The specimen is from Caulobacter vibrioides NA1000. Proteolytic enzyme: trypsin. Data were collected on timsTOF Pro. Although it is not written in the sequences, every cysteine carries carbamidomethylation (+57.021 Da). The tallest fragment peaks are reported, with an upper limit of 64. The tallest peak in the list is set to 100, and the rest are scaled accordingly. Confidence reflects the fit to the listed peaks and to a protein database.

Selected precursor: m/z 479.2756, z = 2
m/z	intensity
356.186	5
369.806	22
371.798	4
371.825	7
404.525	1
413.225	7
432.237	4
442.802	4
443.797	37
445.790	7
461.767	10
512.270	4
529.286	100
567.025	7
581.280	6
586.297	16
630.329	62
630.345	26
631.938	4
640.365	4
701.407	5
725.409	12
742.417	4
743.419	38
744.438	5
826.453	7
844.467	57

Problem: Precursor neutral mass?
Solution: Using (m/z − 1.00728) × 2, the mass is 956.537 Da.

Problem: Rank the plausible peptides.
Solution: LTLTPAWR [99%]

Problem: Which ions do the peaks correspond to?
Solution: y_3 (432.24); y_4 (529.29); y_5 (630.33); y_6-H2O (725.41); y_6 (743.42); y_7-H2O (826.45); y_7 (844.47)

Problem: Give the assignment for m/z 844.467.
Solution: The peak at m/z 844.467 belongs to y_7, i.e. the last 7 residues (TLTPAWR), charge 1+.

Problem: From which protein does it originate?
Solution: TonB-dependent receptor (CCNA_01859, A0A0H3C8C8), residues 402 to 409.